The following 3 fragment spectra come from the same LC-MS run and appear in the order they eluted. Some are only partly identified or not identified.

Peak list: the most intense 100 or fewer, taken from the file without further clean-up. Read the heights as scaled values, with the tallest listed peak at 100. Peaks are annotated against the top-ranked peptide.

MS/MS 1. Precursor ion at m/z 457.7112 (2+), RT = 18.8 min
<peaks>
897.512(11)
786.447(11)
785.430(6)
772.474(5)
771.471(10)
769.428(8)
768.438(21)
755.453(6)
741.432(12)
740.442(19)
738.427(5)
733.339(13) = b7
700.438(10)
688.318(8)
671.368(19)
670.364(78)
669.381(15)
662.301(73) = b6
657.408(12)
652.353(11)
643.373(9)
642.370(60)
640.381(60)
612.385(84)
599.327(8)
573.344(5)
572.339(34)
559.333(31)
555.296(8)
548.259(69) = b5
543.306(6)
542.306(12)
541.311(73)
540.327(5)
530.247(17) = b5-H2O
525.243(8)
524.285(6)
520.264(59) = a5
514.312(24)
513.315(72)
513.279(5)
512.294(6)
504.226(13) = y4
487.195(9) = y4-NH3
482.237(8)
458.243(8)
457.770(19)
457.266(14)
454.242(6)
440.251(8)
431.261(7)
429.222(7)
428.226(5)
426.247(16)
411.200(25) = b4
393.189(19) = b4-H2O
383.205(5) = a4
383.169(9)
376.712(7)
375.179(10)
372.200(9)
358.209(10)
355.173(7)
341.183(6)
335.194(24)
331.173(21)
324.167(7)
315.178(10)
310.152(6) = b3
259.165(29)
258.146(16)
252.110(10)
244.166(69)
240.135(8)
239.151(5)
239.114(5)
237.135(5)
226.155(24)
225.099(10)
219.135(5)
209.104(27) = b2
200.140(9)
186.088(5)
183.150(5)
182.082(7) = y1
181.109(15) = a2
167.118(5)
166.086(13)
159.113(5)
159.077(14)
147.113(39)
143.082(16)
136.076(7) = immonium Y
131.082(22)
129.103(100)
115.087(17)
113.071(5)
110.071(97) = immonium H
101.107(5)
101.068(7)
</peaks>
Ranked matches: {"HATTHNAY": "90%"}
Theoretical neutral mass: 913.4042 Da; Explained intensity: 24%; Bond coverage: 6 of 7

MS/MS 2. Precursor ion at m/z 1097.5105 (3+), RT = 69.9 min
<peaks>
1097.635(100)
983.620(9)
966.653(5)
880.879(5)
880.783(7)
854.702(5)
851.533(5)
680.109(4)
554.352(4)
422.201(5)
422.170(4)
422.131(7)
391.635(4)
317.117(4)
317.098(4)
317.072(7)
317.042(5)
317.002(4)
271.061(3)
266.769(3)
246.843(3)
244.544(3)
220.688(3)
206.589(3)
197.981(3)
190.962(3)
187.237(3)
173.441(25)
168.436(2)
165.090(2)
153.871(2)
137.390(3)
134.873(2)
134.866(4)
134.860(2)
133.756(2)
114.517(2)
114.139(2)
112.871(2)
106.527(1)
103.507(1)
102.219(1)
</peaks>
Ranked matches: unassigned

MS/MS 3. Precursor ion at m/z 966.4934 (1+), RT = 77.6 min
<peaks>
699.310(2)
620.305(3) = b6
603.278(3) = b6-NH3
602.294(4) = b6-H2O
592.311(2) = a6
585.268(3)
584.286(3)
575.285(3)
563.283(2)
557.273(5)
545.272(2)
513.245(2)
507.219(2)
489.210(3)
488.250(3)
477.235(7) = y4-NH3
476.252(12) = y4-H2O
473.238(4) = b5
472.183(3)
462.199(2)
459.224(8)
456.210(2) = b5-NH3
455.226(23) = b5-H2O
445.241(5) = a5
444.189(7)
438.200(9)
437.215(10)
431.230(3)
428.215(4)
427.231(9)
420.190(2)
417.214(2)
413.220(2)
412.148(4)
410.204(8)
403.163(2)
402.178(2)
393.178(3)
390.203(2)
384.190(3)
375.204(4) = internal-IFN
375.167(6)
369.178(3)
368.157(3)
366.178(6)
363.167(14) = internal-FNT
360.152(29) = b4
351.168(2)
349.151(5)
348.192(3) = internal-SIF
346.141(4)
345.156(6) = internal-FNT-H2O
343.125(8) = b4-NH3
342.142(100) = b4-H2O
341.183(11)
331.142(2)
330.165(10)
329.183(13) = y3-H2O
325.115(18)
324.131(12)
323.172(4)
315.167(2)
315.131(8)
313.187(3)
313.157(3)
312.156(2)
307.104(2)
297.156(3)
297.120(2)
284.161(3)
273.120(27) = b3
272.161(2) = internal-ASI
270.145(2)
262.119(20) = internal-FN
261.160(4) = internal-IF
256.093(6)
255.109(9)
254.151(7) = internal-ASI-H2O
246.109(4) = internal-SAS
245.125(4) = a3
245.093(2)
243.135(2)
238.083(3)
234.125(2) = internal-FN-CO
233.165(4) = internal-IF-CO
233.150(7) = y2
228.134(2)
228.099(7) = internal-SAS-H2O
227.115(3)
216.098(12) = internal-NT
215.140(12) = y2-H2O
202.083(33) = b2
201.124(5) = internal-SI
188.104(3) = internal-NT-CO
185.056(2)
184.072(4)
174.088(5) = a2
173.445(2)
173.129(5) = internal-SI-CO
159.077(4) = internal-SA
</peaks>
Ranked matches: {"NSASIFNTL": "95%"}
Theoretical neutral mass: 965.4818 Da; Explained intensity: 60%; Bond coverage: 6 of 8

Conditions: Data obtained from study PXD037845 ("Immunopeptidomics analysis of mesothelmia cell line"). Sample origin: Homo sapiens. Peptides analyzed as is, no protease digest. Instrument = Orbitrap Fusion.